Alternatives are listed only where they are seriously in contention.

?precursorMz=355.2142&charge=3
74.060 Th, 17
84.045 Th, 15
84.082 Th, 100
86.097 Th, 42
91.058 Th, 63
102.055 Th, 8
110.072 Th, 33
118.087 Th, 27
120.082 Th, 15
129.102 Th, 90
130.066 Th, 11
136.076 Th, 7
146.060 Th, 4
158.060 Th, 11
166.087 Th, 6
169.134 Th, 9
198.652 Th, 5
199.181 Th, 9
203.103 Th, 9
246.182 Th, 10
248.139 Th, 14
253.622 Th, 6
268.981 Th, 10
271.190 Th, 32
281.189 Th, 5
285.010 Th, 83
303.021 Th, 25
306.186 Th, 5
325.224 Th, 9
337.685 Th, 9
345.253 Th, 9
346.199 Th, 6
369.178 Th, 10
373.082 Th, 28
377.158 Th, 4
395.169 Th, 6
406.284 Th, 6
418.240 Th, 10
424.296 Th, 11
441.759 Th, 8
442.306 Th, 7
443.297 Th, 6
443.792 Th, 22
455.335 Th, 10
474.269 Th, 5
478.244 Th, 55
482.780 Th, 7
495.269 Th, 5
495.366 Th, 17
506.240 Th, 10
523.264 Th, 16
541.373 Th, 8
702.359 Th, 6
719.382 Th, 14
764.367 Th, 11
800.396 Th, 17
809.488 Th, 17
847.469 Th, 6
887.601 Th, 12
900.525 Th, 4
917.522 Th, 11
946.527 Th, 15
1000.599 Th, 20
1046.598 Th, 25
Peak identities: 84.045: imm E-H2O | 84.082: imm K-NH3 | 102.055: imm E | 110.072: imm H | 118.087: y1 | 253.622: b4-NH3^2 | 271.190: y5^2 | 345.253: y3 | 369.178: b3-NH3 | 495.269: a4 | 506.240: b4-NH3 | 523.264: b4 | 541.373: y5 | 702.359: b6-NH3 | 719.382: b6 | 917.522: y8-H2O
Match: KEQHPVKVV (0.99)
Calculated monoisotopic mass: 1062.6186 Da
Intensity explained: 28%
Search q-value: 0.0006
Protein's organism: Homo sapiens
Neutral mass: 1062.621 Da
Order not shown by the fragments: K1-H4, P5-V6, K7-V8

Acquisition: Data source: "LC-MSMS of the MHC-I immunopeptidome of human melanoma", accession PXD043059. The specimen is from Homo sapiens. The sample: extract: MHC class I immunoprecipitated peptides. Digestion protocol: none (no protease). Data acquired on orbitrap.